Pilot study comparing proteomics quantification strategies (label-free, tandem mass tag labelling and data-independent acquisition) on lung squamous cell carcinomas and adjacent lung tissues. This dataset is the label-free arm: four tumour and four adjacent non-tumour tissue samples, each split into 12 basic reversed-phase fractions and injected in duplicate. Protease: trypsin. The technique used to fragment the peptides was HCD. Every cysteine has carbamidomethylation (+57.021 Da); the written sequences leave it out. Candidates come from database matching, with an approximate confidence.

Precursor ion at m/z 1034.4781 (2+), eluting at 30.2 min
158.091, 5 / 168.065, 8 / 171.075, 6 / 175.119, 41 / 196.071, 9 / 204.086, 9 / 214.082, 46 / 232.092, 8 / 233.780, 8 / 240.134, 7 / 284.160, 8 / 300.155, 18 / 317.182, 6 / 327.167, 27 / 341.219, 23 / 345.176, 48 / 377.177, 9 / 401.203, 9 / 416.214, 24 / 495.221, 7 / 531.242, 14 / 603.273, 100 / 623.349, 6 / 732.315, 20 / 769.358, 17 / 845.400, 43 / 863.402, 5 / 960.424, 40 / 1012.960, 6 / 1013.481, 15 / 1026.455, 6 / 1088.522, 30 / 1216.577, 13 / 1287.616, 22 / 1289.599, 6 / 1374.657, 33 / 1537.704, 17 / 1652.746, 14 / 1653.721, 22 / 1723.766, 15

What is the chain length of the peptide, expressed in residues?
A total of 18 residues.

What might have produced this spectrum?
* (+43.01)-STLADYSAQKDLEPESDR | very high, 99%

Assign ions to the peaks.
158.091 → y1-17
175.119 → y1
214.082 → b2-18
232.092 → b2
300.155 → int. LAD
317.182 → a3
327.167 → b3-18
345.176 → b3
377.177 → y3
401.203 → int. TLAD
416.214 → b4
531.242 → b5
603.273 → y5
732.315 → y6
769.358 → y13^2
845.400 → y7
960.424 → y8
1088.522 → y9
1216.577 → y10
1287.616 → y11
1374.657 → y12
1537.704 → y13
1652.746 → y14
1723.766 → y15

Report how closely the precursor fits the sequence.
Since the calculated m/z is 1034.4769, the error works out to +1.2 ppm.

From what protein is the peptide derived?
Apoptotic chromatin condensation inducer in the nucleus (ACIN1, Q9UKV3), residues 507 to 524.

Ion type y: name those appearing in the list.
y1, y3, y5, y6, y7, y8, y9, y10, y11, y12, y13, y14 and y15.

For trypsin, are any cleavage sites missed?
The sequence shows 1: after K10.